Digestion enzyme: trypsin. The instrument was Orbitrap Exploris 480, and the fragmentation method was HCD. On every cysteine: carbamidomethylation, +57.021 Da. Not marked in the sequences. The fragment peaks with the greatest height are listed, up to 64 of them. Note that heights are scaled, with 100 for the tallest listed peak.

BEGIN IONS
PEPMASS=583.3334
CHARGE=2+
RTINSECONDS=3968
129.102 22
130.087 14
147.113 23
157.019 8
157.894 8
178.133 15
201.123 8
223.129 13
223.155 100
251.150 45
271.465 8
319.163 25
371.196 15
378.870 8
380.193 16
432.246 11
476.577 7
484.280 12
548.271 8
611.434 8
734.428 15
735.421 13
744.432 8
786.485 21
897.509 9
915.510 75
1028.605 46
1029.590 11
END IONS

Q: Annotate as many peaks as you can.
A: 147.113 -> y1+ +K | 319.163 -> y3+ +GD | 432.246 -> y4+ +L | 786.485 -> y7+ +IQL | 915.510 -> y8+ +E | 1028.605 -> y9+ +I | 251.150 -> b2+ +HI | 380.193 -> b3+ +E | 734.428 -> b6+ +IQL | 129.102 -> y1-H2O+ | 130.087 -> y1-NH3+ | 897.509 -> y8-H2O+ | 223.155 -> a2+ | 371.196 -> EIQ internal | 484.280 -> IEIQ internal

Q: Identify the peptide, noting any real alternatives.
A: HIEIQLLGDK
Certainty: 0.99

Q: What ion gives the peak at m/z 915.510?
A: m/z 915.510: y8+, the last 8 residues (EIQLLGDK), charge 1+.

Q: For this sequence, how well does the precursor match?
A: The calculated m/z comes out at 583.3324, for an error of +1.7 ppm.

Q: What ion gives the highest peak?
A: m/z 223.155: a2+, the first 2 residues (HI), charge 1+, minus CO.

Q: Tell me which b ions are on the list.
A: b2, b3 and b6.